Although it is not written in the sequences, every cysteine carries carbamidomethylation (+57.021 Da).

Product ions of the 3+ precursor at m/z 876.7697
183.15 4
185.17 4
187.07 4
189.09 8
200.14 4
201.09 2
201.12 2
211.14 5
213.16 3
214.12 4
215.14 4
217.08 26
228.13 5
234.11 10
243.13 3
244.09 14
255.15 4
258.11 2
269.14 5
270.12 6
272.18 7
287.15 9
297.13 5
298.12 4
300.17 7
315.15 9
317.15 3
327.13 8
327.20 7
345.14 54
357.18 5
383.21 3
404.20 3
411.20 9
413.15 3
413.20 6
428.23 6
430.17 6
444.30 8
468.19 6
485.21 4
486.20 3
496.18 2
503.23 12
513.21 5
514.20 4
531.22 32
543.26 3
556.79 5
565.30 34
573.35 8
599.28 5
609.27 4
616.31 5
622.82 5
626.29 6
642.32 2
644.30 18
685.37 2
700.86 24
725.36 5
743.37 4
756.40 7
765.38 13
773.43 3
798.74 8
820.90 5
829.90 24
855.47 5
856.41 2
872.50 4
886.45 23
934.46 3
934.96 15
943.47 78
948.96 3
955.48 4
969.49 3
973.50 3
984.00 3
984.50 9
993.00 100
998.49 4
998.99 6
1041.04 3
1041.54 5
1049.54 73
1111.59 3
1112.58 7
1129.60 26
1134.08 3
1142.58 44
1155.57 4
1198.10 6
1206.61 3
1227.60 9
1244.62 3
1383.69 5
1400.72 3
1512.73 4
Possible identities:
- TDQWLVNLEEGVDQEVAEELRR	0.99
Calculated mass: 2627.2827 Da
Precursor mass error: +1.7 ppm
Explained intensity: 86%
Bond coverage: 16 of 21
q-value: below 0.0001
From protein: Gamma-glutamyltransferase YwrD (LOC127350646, A0A8C4EJ65)
Location: 485-506
Precursor neutral mass: 2627.287 Da
Peaks accounted for: {"444.30": "y3", "573.35": "y4", "773.43": "y6", "872.50": "y7", "1129.60": "y9", "565.30": "y9++", "1244.62": "y10", "622.82": "y10++", "1400.72": "y12", "700.86": "y12++", "765.38": "y13++", "829.90": "y14++", "886.45": "y15++", "943.47": "y16++", "993.00": "y17++", "1049.54": "y18++", "1142.58": "y19++", "1206.61": "y20++", "217.08": "b2", "345.14": "b3", "531.22": "b4", "644.30": "b5", "743.37": "b6", "1227.60": "b21++", "685.37": "y5-NH3", "756.40": "y6-NH3", "855.47": "y7-NH3", "1111.59": "y9-H2O", "1112.58": "y9-NH3", "556.79": "y9-NH3++", "1383.69": "y12-NH3", "1512.73": "y13-NH3", "820.90": "y14-H2O++", "934.46": "y16-H2O++", "934.96": "y16-NH3++", "984.00": "y17-H2O++", "1041.04": "y18-NH3++", "1134.08": "y19-NH3++", "1198.10": "y20-NH3++", "327.13": "b3-H2O", "513.21": "b4-H2O", "514.20": "b4-NH3", "626.29": "b5-H2O", "725.36": "b6-H2O", "189.09": "a2", "317.15": "a3", "503.23": "a4", "616.31": "a5", "185.17": "LV-CO internal", "187.07": "EG internal", "200.14": "NL-CO internal", "201.09": "AE internal", "213.16": "LV internal", "214.12": "VN internal", "215.14": "LE-CO internal", "228.13": "NL internal", "243.13": "LE internal", "244.09": "DQ internal", "258.11": "QE internal", "272.18": "WL-CO internal", "287.15": "QW-CO internal", "300.17": "WL internal", "315.15": "QW internal", "327.20": "LVN internal", "357.18": "NLE internal", "428.23": "QWL internal", "430.17": "DQW internal", "543.26": "DQWL internal", "1041.54": "y18-NH3++ iso1"}

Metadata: organism=Dicentrarchus labrax. Sample details: material: liver; time: 85 days of feeding. Digested with trypsin. Instrument used: Q Exactive.